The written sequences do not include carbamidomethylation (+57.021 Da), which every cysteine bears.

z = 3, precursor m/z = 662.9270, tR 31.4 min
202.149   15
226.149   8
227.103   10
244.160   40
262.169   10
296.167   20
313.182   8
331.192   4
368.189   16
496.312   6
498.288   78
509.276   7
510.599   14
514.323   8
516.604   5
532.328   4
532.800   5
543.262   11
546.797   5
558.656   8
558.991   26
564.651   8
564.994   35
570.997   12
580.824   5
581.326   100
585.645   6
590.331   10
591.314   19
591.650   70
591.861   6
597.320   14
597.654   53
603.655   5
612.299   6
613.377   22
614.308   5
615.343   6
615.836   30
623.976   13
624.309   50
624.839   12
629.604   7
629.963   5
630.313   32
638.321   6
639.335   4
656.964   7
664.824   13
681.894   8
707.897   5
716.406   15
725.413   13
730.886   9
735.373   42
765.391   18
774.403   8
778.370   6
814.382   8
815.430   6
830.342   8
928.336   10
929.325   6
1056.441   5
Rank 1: K(+4.03)AEDS(+79.97)DS(+79.97)EPEPEDNVR(+6.02) [likely, 70%]
Neutral mass: 1985.759 Da
Assigned peaks:
y6: 735.37
y6^2: 368.19
b8-98: 928.34
y4: 509.28
y5: 638.32

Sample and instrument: Species: Homo sapiens. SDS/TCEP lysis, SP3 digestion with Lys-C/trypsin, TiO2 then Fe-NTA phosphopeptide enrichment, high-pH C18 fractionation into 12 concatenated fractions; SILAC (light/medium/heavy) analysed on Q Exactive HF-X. Experimental condition: strain: Jurkat (CD22BBz CAR clone) co-incubated with NALM6; material: cells; time: 15 min co-incubation; extract: phosphopeptides (TiO2 and Fe-NTA enrichment); fraction: high pH fraction 6. The enzyme used for digestion was trypsin. The measurements used Q Exactive HF-X as the mass spectrometer and HCD for fragmentation.